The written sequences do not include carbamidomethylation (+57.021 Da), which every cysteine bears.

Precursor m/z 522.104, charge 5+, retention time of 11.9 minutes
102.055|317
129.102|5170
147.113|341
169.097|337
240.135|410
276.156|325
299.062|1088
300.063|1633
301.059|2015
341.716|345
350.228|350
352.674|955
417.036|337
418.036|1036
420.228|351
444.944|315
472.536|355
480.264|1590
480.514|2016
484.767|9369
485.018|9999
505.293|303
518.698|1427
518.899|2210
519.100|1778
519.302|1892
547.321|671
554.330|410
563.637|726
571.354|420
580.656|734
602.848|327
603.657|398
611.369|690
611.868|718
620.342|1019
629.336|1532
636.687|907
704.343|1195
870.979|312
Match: KAAATKKPAPEKKPAEKKPTTEEK
Confidence in the match: high
Other contenders: none in contention
Modified residues: none | Theoretical neutral mass: 2605.4803 Da | Order not shown by the fragments: K1-K6, P8-A9, P10-E11, P14-K18, P19-E22
Matched peaks:
102.055 → immonium E
129.102 → y1-H2O
147.113 → y1
276.156 → y2
341.716 → b7-NH3++
350.228 → b7++
352.674 → y6++
505.293 → y13+++
518.698 → precursor-NH3^5
518.899 → precursor-NH3^5 13C
519.100 → precursor-NH3^5 13C2
519.302 → precursor-NH3^5 13C3
547.321 → b11++
554.330 → b6-NH3
571.354 → b6
580.656 → y15+++
611.369 → b12++
611.868 → b12++ 13C
629.336 → y11++
636.687 → y17+++
704.343 → y6

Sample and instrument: Organism of origin: Homo sapiens. The sample: strain: HEK293T; medium: DMEM with 10% fetal calf serum and 2 mM glutamine; method: Q Exactive, HCD, label-free. Proteins were digested with trypsin. Fragmentation was carried out by HCD.